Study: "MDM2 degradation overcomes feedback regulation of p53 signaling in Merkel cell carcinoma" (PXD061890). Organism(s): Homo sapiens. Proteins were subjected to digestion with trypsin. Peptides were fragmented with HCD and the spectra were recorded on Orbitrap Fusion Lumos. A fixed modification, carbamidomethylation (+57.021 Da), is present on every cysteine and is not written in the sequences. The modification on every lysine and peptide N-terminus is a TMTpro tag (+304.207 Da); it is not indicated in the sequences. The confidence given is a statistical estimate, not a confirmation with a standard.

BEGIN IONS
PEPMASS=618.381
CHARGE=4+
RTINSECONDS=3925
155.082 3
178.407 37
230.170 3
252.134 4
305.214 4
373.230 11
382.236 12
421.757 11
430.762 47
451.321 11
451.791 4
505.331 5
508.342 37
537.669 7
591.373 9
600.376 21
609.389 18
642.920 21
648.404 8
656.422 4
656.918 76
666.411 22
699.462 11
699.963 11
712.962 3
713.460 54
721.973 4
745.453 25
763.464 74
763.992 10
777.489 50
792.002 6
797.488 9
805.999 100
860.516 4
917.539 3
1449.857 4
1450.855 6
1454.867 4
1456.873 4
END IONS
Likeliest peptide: TVLQRPLSLIQGPPGTGK (0.99)
Elemental formula: C99[13C]14H194N26[15N]4O30 | Explained intensity: 81% | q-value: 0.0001 | Taxon: Homo sapiens | Precursor neutral mass: 2469.495 Da | Residues whose order the peaks leave open: T1-V2, L3-R5, P6-S8
Peak assignments:
155.082 GP internal
252.134 GPP internal
305.214 cleaved tag
373.230 y5-H2O++
382.236 y5++
421.757 y6-H2O++
430.762 y6++
451.321 y1+
451.791 b5++
505.331 b2+
508.342 y2+
600.376 b8++
609.389 y3+
648.404 y4-H2O+
656.918 b9++
666.411 y4+
713.460 b10++
745.453 y5-H2O+
763.464 y5+
777.489 b11++
797.488 b12-NH3++
805.999 b12++
860.516 y6+
917.539 y7+
1454.867 y12-NH3+